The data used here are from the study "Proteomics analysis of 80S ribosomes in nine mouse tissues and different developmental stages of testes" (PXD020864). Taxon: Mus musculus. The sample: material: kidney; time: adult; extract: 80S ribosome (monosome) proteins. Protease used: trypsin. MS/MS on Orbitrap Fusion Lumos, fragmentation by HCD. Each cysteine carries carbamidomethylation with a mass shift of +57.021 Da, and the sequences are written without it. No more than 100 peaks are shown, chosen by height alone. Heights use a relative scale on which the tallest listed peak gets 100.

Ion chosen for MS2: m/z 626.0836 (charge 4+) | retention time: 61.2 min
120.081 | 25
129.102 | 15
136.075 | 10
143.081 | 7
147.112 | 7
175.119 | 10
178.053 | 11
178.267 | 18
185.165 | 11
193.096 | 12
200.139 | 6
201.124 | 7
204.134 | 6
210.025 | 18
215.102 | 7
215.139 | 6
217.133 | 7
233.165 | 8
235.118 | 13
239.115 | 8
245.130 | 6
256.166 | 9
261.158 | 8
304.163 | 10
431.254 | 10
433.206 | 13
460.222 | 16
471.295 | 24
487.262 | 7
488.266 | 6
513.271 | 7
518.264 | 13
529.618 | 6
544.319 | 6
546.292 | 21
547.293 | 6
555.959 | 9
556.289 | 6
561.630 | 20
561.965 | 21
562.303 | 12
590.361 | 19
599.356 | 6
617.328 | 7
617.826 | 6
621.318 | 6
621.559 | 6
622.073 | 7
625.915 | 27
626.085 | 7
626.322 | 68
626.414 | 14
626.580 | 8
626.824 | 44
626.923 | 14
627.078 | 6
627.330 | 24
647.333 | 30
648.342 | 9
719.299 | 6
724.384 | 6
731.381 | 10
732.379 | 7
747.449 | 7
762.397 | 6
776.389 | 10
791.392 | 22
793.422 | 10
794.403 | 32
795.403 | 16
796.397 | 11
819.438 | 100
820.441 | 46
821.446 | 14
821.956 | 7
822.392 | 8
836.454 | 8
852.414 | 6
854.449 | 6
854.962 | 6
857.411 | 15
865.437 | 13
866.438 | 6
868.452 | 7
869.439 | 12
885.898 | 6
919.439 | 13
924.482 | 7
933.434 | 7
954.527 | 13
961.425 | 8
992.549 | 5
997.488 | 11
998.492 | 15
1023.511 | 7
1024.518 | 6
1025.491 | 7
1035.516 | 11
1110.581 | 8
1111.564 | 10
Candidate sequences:
1. GYLLTRDPHLNKDLAFTLEER: 99%
PTMs: none
Share of listed intensity explained: 38%
Bond coverage: 10 of 20
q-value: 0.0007
Protein: NADP-dependent malic enzyme (Me1, P06801)
Measured neutral mass: 2500.305 Da
Order taken from the database: G1-D7, H9-D13
What each peak is:
* 120.08 = F immonium
* 136.08 = Y immonium
* 175.12 = y_1
* 193.10 = a_2
* 304.16 = y_2
* 433.21 = y_3
* 518.26 = b_9-H2O^2
* 546.29 = y_4
* 547.29 = y_4+i
* 561.63 = y_14^3
* 561.97 = y_14^3+i
* 562.30 = y_14^3+2i
* 626.09 = p^4
* 647.33 = y_5
* 648.34 = y_5+i
* 762.40 = b_13^2
* 776.39 = y_6-H2O
* 793.42 = y_13^2
* 794.40 = y_6
* 795.40 = y_6+i
* 819.44 = b_7
* 820.44 = b_7+i
* 821.45 = b_7+2i
* 854.45 = b_15^2
* 865.44 = y_7
* 866.44 = y_7+i
* 1035.52 = b_9-H2O